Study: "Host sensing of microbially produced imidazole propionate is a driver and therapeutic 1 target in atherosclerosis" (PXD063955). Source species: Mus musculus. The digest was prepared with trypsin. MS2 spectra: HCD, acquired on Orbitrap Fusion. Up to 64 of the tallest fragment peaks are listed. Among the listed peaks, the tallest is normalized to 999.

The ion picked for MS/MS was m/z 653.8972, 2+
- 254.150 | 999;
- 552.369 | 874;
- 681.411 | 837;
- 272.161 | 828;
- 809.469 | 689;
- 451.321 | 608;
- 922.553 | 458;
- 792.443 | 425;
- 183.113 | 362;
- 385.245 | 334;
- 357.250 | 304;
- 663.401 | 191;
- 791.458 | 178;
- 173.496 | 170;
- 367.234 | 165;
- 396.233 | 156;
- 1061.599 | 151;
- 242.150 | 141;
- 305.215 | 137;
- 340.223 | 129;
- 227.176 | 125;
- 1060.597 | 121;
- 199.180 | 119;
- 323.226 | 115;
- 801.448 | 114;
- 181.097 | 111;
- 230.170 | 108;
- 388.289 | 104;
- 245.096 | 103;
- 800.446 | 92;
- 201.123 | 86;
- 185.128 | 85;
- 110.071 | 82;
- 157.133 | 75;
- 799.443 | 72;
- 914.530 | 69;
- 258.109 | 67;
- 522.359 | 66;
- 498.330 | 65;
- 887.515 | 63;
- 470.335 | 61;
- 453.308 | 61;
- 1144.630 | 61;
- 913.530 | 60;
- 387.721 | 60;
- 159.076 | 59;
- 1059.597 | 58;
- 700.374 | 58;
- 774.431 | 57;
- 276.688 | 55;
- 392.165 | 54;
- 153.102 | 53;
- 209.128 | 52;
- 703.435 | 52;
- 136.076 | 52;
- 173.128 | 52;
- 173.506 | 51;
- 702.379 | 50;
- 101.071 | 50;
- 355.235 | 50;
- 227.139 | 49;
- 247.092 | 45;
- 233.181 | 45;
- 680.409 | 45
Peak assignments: 451.32 (y1 +K[TMTpro]) | 552.37 (y2 +T) | 681.41 (y3 +E) | 809.47 (y4 +Q) | 922.55 (y5 +L) | 201.12 (b2 +LS) | 272.16 (b3 +A) | 385.25 (b4 +L) | 498.33 (b5 +L) | 663.40 (y3-H2O) | 791.46 (y4-H2O) | 792.44 (y4-NH3) | 396.23 (y4-H2O++) | 183.11 (b2-H2O) | 254.15 (b3-H2O) | 367.23 (b4-H2O) | 173.13 (a2) | 357.25 (a4) | 470.34 (a5) | 157.13 (AL-CO internal) | 159.08 (SA internal) | 185.13 (AL internal) | 199.18 (LL-CO internal) | 227.18 (LL internal) | 242.15 (LQ internal) | 258.11 (QE internal) | 355.24 (LLQ internal) | 101.07 (Q immonium) | 305.22 (whole tag)
Candidate peptides:
#1 LSALLQETK[TMTpro] - 99%
Theoretical neutral mass: 1305.7829 Da; Error: -2.3 ppm; Measured neutral mass: 1305.780 Da; Order taken from the database: L1-S2